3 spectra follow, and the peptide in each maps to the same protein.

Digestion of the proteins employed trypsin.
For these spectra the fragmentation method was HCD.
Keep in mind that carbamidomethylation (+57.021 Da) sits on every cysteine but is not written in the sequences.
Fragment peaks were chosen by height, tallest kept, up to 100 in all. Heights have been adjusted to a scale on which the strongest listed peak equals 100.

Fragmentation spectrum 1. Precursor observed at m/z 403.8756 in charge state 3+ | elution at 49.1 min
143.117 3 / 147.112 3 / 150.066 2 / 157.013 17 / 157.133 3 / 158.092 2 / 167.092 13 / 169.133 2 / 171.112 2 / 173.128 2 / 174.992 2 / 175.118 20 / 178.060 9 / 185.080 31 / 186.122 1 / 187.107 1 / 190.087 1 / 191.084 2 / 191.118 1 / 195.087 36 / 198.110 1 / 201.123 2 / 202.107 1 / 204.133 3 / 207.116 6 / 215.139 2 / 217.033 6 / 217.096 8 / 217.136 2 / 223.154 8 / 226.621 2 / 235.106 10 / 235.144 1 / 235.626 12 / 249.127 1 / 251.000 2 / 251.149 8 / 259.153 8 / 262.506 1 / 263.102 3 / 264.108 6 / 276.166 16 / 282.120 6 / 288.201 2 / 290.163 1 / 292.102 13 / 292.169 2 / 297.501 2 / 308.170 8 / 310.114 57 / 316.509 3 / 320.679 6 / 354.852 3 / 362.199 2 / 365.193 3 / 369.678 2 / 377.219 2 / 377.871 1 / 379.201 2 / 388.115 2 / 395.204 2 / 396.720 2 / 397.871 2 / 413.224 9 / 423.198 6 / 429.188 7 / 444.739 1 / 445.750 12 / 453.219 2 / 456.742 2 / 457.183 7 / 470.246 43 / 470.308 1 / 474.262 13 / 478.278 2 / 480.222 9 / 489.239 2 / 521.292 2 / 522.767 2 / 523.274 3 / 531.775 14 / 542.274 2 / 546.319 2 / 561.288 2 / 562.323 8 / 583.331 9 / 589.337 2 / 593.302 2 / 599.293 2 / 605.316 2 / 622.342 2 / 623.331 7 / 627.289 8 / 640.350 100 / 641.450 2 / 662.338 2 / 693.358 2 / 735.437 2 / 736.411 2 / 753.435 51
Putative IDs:
* FDGHIGIGHTR (high, 99%)
Fragment assignments: IG-CO internal = 143.117, y(1)-NH3 = 158.092, GH-CO internal = 167.092, IG internal = 171.112, y(1) = 175.118, GH internal = 195.087, y(3)-H2O++ = 198.110, y(3)++ = 207.116, HI-CO internal = 223.154, y(4)-H2O++ = 226.621, a(2) = 235.106, y(4)++ = 235.626, HI internal = 251.149, b(2) = 263.102, y(2) = 276.166, y(5)++ = 292.169, y(8)+++ = 297.501, GHI internal = 308.170, DGH internal = 310.114, y(9)+++ = 316.509, y(6)++ = 320.679, y(10)+++ = 354.852, GHIG internal = 365.193, y(7)++ = 377.219, prec-H2O+++ = 397.871, y(3) = 413.224, DGHI internal = 423.198, a(4) = 429.188, y(8)++ = 445.750, y(4)-NH3 = 453.219, b(4) = 457.183, y(4) = 470.246, y(9)++ = 474.262, y(10)-H2O++ = 522.767, y(10)-H2O++ iso1 = 523.274, y(10)++ = 531.775, y(5) = 583.331, a(6) = 599.293, y(6)-H2O = 622.342, y(6)-NH3 = 623.331, b(6) = 627.289, y(6) = 640.350, y(7)-NH3 = 736.411, y(7) = 753.435

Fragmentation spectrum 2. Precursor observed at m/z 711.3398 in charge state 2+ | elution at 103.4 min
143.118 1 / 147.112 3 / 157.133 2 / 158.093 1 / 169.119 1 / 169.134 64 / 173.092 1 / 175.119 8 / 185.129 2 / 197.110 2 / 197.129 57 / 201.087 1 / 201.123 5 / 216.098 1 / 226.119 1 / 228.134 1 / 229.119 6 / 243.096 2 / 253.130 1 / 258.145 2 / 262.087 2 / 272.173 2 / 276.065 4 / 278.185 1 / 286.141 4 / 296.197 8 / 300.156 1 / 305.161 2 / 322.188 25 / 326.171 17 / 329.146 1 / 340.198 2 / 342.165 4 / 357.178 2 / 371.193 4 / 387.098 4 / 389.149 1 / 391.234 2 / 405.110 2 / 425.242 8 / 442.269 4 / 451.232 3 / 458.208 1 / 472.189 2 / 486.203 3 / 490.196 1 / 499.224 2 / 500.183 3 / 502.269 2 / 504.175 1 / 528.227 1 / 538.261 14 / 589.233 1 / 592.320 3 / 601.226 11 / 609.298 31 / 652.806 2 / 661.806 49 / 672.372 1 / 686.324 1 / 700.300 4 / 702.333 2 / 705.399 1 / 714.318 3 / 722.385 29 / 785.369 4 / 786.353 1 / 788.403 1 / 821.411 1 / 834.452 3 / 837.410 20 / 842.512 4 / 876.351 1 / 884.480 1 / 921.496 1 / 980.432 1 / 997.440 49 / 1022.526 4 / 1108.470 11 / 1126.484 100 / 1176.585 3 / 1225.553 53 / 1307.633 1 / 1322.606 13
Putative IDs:
* VPVECDIASEFR (high, 99%)
Fragment assignments: IA-CO internal = 157.133, y(1)-NH3 = 158.093, a(2) = 169.134, y(1) = 175.119, IA internal = 185.129, b(2) = 197.129, VE-CO internal = 201.123, VE internal = 229.119, CD internal = 276.065, b(3)-H2O = 278.185, b(3) = 296.197, DIA internal = 300.156, y(2)-NH3 = 305.161, y(2) = 322.188, PVE internal = 326.171, ECD-H2O internal = 387.098, VEC internal = 389.149, ECD internal = 405.110, b(4) = 425.242, y(3) = 451.232, PVEC internal = 486.203, y(8)++ = 499.224, VECD internal = 504.175, y(4) = 538.261, PVECD internal = 601.226, y(5) = 609.298, y(11)-H2O++ = 652.806, y(11)++ = 661.806, b(6) = 700.300, prec-H2O++ = 702.333, PVECDI internal = 714.318, y(6) = 722.385, y(7) = 837.410, y(8) = 997.440, y(9)-H2O = 1108.470, y(9) = 1126.484, y(10) = 1225.553, y(11) = 1322.606

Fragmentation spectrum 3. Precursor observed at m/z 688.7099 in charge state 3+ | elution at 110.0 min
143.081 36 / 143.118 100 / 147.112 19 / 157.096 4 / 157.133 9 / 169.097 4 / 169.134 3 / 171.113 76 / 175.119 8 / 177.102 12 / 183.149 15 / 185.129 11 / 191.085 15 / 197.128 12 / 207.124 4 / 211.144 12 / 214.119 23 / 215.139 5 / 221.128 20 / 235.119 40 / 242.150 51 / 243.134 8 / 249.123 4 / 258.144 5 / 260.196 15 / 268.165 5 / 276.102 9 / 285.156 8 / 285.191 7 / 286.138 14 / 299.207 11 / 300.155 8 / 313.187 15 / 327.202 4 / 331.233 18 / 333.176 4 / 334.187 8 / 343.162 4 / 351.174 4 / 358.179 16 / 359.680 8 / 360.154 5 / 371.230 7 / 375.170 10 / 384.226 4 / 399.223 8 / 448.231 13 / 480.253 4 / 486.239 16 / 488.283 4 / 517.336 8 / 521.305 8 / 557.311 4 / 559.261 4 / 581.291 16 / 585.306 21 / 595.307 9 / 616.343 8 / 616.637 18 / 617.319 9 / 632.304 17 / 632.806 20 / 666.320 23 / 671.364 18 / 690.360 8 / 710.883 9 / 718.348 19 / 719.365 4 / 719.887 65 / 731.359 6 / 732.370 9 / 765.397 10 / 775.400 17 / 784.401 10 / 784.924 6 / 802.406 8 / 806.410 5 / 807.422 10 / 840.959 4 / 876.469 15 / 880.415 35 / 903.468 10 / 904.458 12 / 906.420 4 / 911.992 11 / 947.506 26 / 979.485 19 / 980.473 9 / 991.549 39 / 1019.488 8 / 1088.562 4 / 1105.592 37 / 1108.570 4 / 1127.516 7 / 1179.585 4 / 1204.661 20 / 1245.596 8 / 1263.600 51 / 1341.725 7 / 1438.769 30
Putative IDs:
* AVAAAIEPHVNPETFSVALK (high, 99%)
Fragment assignments: AA internal = 143.081, a(2) = 143.118, y(1) = 147.112, AI-CO internal = 157.133, b(2) = 171.113, AI internal = 185.129, PH-CO internal = 207.124, VN internal = 214.119, IE-CO internal = 215.139, TF-CO internal = 221.128, PH internal = 235.119, b(3) = 242.150, IE internal = 243.134, TF internal = 249.123, SVA internal = 258.144, y(2) = 260.196, a(4) = 285.191, b(4) = 313.187, AAAI internal = 327.202, y(3) = 331.233, PHV internal = 334.187, SVAL internal = 371.230, b(5) = 384.226, PHVN internal = 448.231, y(5) = 517.336, y(12)++ = 671.364, y(13)-H2O++ = 710.883, y(13)++ = 719.887, b(15)-H2O++ = 765.397, y(14)-H2O++ = 775.400, y(14)++ = 784.401, y(15)++ = 840.959, y(16)++ = 876.469, y(17)-NH3++ = 903.468, y(17)++ = 911.992, y(18)++ = 947.506, y(9) = 991.549, y(10)-NH3 = 1088.562, y(10) = 1105.592, y(11) = 1204.661, y(12) = 1341.725, y(13) = 1438.769

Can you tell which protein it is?
Glutamine--fructose-6-phosphate aminotransferase [isomerizing] (glmS, A0A1Z3N4T2, Bdellovibrio bacteriovorus).

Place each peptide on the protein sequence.
FDGHIGIGHTR (63-73), AVAAAIEPHVNPETFSVALK (262-281), VPVECDIASEFR (340-351).

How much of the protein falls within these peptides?
Together they cover 43 out of 628 residues (7%).